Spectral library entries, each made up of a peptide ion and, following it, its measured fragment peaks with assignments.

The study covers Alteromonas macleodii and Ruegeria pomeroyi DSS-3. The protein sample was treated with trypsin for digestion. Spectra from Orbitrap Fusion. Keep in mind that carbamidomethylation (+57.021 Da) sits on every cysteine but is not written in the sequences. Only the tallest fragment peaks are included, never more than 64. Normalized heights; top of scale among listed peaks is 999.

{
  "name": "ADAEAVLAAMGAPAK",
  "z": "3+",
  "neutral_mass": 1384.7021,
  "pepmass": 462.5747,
  "ms2": [[1058.536, 65], [1041.512, 42], [930.478, 337], [829.460, 53, "y(9)"], [801.435, 234], [716.374, 140, "y(8)"], [709.471, 137], [697.295, 39], [686.323, 81], [681.476, 143], [670.341, 58, "b(7)"], [654.367, 164], [645.337, 190, "y(7)"], [596.388, 90], [586.314, 89], [574.301, 219, "y(6)"], [568.794, 46], [557.255, 112, "b(6)"], [553.321, 168], [529.771, 54], [521.262, 352], [520.767, 202], [512.251, 75], [486.219, 42], [458.186, 139, "b(5)"], [456.738, 60], [443.261, 357, "y(5)"], [416.262, 139], [401.222, 44], [387.150, 150, "b(4)"], [386.238, 71, "y(4)"], [385.255, 40], [371.192, 112, "int AEAV"], [369.139, 65, "b(4)-H2O"], [327.687, 39], [316.114, 64, "int DAE"], [315.202, 696, "y(3)"], [300.156, 37, "int EAV"], [297.191, 52, "y(3)-H2O"], [288.203, 69], [277.164, 68], [272.124, 160, "int AEA"], [260.106, 65, "int AMG"], [258.108, 133, "b(3)"], [242.149, 152], [240.098, 53, "b(3)-H2O"], [230.113, 46, "a(3)"], [226.118, 47, "int GAP"], [225.123, 54], [218.150, 97, "y(2)"], [215.139, 480], [212.103, 46], [201.123, 68, "y(2)-NH3"], [201.087, 154], [199.180, 62], [187.144, 999], [187.071, 120, "b(2)"], [185.128, 51], [175.119, 143], [175.090, 50], [169.133, 37], [169.097, 83], [159.076, 85, "a(2)"], [157.133, 38]]
}
How sure: 0.99

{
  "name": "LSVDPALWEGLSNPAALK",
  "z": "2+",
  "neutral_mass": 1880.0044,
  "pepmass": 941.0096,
  "ms2": [[1581.843, 91], [1466.799, 454, "y(14)"], [1378.767, 276], [1369.742, 128, "y(13)"], [1298.709, 306, "y(12)"], [1185.625, 999, "y(11)"], [1135.650, 383], [1117.637, 153], [1095.638, 316], [1022.563, 102], [999.546, 642, "y(10)"], [925.506, 93], [882.461, 88], [870.503, 679, "y(9)"], [852.519, 525], [834.509, 133], [813.488, 95, "y(8)"], [739.434, 133], [733.903, 195, "y(14)^2"], [708.371, 118], [700.398, 293, "y(7)"], [696.390, 164, "b(7)"], [613.365, 136, "y(6)"], [597.304, 143, "int PALWE"], [595.289, 83], [593.326, 124], [583.307, 254, "b(6)"], [565.295, 138, "b(6)-H2O"], [512.271, 89, "b(5)"], [504.192, 128], [499.323, 560, "y(5)"], [486.181, 167], [485.313, 162], [468.259, 145, "int PALW"], [468.182, 84], [440.266, 80], [433.155, 118], [428.286, 120], [425.239, 127], [415.218, 275, "b(4)"], [415.146, 135], [397.206, 201, "b(4)-H2O"], [369.213, 91], [357.214, 112], [353.218, 96, "int PAAL"], [332.109, 247], [331.233, 110, "y(3)"], [314.098, 134], [312.154, 164, "int VDP"], [302.134, 217, "int SVD"], [284.139, 248], [284.124, 259, "int DPA"], [282.181, 612, "b(3)-H2O"], [270.108, 93], [260.196, 146, "y(2)"], [256.145, 267], [244.129, 938], [240.134, 123, "int PAA"], [217.082, 154], [213.087, 164, "int DP"], [201.123, 382, "b(2)"], [173.128, 170, "a(2)"], [169.097, 493, "int PA"], [159.091, 102, "imm. W"]]
}
How sure: 0.99

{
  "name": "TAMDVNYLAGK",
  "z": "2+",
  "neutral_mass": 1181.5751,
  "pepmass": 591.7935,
  "ms2": [[1081.535, 65, "y(10)"], [1010.497, 600, "y(9)"], [939.457, 62], [879.456, 683, "y(8)"], [873.441, 30], [862.430, 35, "y(8)-NH3"], [807.378, 28], [804.413, 40], [776.393, 62], [766.381, 59], [764.430, 387, "y(7)"], [754.875, 47], [736.330, 39], [697.364, 40], [691.309, 31], [676.332, 71], [665.361, 397, "y(6)"], [663.310, 74], [659.305, 35], [648.335, 63, "y(6)-NH3"], [644.334, 32], [623.249, 109], [605.296, 84], [595.254, 52], [578.221, 32], [561.303, 30], [560.275, 29], [551.318, 205, "y(5)"], [524.181, 34], [492.208, 195, "int DVNY"], [464.217, 73], [462.231, 58, "int NYLA"], [460.185, 75, "int MDVN"], [419.158, 100, "b(4)"], [401.148, 32, "b(4)-H2O"], [391.197, 168, "int NYL"], [388.255, 349, "y(4)"], [377.181, 111, "int VNY"], [346.142, 54, "int MDV"], [329.146, 224, "int DVN"], [318.112, 93, "int AMD"], [304.133, 34, "b(3)"], [286.119, 30, "b(3)-H2O"], [278.113, 151, "int NY"], [277.155, 34, "int YL"], [275.171, 534, "y(3)"], [259.111, 67], [250.119, 97, "int NY-CO"], [249.159, 29, "int YL-CO"], [247.074, 291, "int MD"], [242.149, 30, "int LAG"], [219.080, 81, "int MD-CO"], [215.102, 65, "int DV"], [214.119, 77, "int VN"], [204.134, 330, "y(2)"], [203.084, 58, "int AM"], [201.069, 68], [187.108, 90, "y(2)-NH3"], [186.123, 77, "y(2)-H2O"], [185.165, 119], [175.119, 89], [175.090, 118, "int AM-CO"], [174.058, 35], [173.092, 999, "b(2)"]]
}
How sure: 0.99

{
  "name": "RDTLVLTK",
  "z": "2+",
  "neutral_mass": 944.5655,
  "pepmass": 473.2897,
  "ms2": [[831.456, 145], [817.481, 61], [799.469, 134, "b(7)"], [789.372, 956], [781.457, 95, "b(7)-H2O"], [771.474, 141, "a(7)"], [760.419, 205], [755.446, 124], [754.434, 48], [744.424, 619], [718.335, 475], [705.352, 142], [698.418, 658, "b(6)"], [689.381, 88], [670.423, 469, "a(6)"], [661.314, 141], [657.392, 129], [618.319, 56], [590.314, 148], [585.335, 999, "b(5)"], [584.348, 50], [570.362, 106], [568.311, 81, "b(5)-NH3"], [557.340, 407, "a(5)"], [546.288, 302], [540.316, 44], [528.273, 45], [486.267, 438, "b(4)"], [471.293, 228], [469.240, 46, "b(4)-NH3"], [464.285, 95, "prec-H2O^2"], [461.270, 101], [458.272, 71, "a(4)"], [442.239, 51], [417.245, 157], [400.257, 217], [373.183, 78, "b(3)"], [361.244, 125, "y(3)"], [343.234, 158, "y(3)-H2O"], [333.213, 69], [304.161, 56], [297.192, 47], [287.134, 44], [272.135, 65, "b(2)"], [256.165, 74], [256.129, 44], [248.160, 543, "y(2)"], [244.092, 59], [240.134, 45], [232.140, 94], [230.150, 184, "y(2)-H2O"], [228.134, 52], [215.138, 72], [212.138, 47], [203.085, 127], [197.128, 68], [185.128, 236], [183.112, 50], [175.119, 246], [175.090, 405], [169.133, 78], [157.133, 181], [157.097, 390], [155.081, 59]]
}
How sure: 0.99